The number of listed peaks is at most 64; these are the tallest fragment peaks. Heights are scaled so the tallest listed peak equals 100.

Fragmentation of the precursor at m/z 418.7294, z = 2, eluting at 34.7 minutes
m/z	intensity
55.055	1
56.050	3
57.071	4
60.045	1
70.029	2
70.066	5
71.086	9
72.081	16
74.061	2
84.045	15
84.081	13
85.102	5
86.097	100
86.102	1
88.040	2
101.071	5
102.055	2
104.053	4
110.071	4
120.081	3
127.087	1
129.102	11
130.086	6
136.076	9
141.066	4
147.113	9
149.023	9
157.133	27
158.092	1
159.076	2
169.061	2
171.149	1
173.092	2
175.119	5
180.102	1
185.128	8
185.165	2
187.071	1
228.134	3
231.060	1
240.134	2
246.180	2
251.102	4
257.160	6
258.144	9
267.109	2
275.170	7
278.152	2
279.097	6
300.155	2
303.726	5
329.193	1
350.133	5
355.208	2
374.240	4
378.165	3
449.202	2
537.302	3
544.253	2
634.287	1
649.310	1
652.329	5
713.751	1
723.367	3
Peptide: LADYVQK
Reliability: confident
Mods: none; Elemental formula: C38H61N9O12; Monoisotopic mass: 835.4440 Da; Explained intensity: 75%; Bond coverage: 6 of 6; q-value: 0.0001; Precursor neutral mass: 835.444 Da; Order not fixed by the main ion series: none
Fragment annotation: 72.08 = imm V | 84.05 = imm Q-NH3 | 84.08 = imm K-NH3 | 86.10 = imm L/I | 88.04 = imm D | 101.07 = imm Q | 129.10 = y1-H2O | 130.09 = y1-NH3 | 136.08 = imm Y | 147.11 = y1 | 157.13 = a2 | 159.08 = int. AD-CO | 185.13 = b2 | 187.07 = int. AD | 228.13 = int. VQ | 251.10 = int. DY-CO | 257.16 = y2-H2O | 258.14 = y2-NH3 | 275.17 = y2 | 279.10 = int. DY | 300.16 = b3 | 350.13 = int. ADY | 374.24 = y3 | 378.17 = int. DYV | 449.20 = int. ADYV | 537.30 = y4 | 652.33 = y5 | 723.37 = y6

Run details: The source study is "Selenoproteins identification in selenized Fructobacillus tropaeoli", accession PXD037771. The sample is from Fructobacillus tropaeoli. Sample details: strain: CRL 2034; material: cell-free extract; medium: MRSf; time: 24 h growth; extract: size-exclusion chromatography selenium peak fraction, trypsin digest. The peptides come from proteins digested with trypsin. MS/MS on Q Exactive HF, fragmentation by HCD.